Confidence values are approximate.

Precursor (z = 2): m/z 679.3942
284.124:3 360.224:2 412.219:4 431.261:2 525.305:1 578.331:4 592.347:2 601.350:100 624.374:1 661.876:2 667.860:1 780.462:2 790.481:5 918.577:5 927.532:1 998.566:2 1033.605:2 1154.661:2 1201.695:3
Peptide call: GVPADKIVFAGVGK
Reliability: firm
Other possibilities: -
Modifications: none; Elemental formula: C63H104N16O17; Theoretical neutral mass: 1356.7765 Da; Matched intensity: 98%; Bonds covered: 8 of 13; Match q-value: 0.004; Peptide ends: one end was not made by the enzyme
Peak annotations: 360.224 is y4 | 431.261 is y5 | 578.331 is y6 | 790.481 is y8 | 918.577 is y9 | 1033.605 is y10 | 1201.695 is y12 | 601.350 is y12++ | 780.462 is b8 | 927.532 is b9 | 998.566 is b10 | 1154.661 is b12 | 592.347 is y12-H2O++ | 284.124 is PAD internal | 412.219 is PADK internal | 525.305 is PADKI internal | 624.374 is PADKIV internal

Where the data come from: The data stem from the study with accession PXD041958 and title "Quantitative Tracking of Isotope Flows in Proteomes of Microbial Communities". The study develops a proteomic stable isotope probing method that identifies and quantifies 15N incorporation into thousands of proteins from microbial community samples. It was validated with acid mine drainage biofilm standards of known 15N enrichment and then used to follow 15N flow from established into regrowing biofilms over time. These runs are repeat injections of one dynamic SIP sample at the first time point. Sample conditions: organism: acid mine drainage microbial community; material: biofilm; time: time point 0; setting: laboratory bioreactor, 40 °C, aerobic. The peptides result from digestion with trypsin. The peptide ions were fragmented by CID; the mass spectrometer was LTQ Orbitrap Velos.